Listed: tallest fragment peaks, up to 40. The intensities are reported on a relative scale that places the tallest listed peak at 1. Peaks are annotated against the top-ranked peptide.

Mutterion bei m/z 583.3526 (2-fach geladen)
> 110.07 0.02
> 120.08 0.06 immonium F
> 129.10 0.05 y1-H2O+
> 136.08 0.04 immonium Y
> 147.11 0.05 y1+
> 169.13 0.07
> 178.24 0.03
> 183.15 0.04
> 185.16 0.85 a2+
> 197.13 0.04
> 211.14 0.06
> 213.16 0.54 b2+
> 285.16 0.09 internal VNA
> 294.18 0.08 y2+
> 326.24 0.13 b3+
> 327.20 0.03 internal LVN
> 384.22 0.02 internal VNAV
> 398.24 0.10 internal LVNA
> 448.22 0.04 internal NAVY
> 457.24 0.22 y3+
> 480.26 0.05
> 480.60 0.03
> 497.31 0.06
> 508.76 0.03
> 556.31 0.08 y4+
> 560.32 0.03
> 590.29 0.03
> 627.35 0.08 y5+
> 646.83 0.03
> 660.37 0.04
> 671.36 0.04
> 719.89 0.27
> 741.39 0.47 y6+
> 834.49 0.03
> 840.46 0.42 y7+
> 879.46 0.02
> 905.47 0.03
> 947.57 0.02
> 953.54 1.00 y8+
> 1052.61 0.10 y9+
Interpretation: LVLVNAVYFK (confidence 99%)
Modified residues: none; Formula: C58H92N12O13; Monoisotopic mass: 1164.6907 Da; Precursor mass error: -0.0 ppm; Share of listed intensity explained: 82%; Cleavages seen: 9 of 9

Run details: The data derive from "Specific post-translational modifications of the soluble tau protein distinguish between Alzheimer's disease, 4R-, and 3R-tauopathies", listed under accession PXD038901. The sample is from Homo sapiens. Experimental condition: material: post mortem brain cortex. Proteolysis: trypsin. Peptides were fragmented with HCD and the spectra were recorded on Orbitrap Fusion Lumos.